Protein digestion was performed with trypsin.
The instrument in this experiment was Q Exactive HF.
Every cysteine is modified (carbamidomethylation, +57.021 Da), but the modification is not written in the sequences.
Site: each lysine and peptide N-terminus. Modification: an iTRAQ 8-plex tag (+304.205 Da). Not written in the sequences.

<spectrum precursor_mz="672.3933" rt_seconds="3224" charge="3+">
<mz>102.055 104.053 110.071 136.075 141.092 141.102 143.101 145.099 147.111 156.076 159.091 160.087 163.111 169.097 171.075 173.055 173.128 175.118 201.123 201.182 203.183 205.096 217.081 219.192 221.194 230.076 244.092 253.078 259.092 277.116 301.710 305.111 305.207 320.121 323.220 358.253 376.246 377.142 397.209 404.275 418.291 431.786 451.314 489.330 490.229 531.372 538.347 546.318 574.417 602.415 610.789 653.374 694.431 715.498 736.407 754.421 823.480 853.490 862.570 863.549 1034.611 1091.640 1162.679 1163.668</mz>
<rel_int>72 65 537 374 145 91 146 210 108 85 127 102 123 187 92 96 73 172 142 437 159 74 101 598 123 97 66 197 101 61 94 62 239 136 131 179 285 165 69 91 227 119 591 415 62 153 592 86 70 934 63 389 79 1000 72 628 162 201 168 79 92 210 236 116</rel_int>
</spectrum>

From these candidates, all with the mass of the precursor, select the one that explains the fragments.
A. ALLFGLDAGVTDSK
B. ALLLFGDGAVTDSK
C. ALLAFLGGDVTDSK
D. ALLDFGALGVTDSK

Answer: B

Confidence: 0.99
Peak identities: 173.06 [internal GD]; 173.13 [internal VT-28]; 201.12 [internal VT]; 205.10 [internal FG]; 217.08 [internal TD]; 230.08 [internal GDG]; 244.09 [internal DGA]; 320.12 [internal FGD]; 376.25 [b1]; 377.14 [internal FGDG]; 451.31 [y1]; 489.33 [b2]; 538.35 [y2]; 574.42 [a3]; 602.42 [b3]; 653.37 [y3]; 715.50 [b4]; 736.41 [y4-18]; 754.42 [y4]; 853.49 [y5]; 862.57 [b5]; 1034.61 [b7]; 1091.64 [b8]; 1162.68 [b9]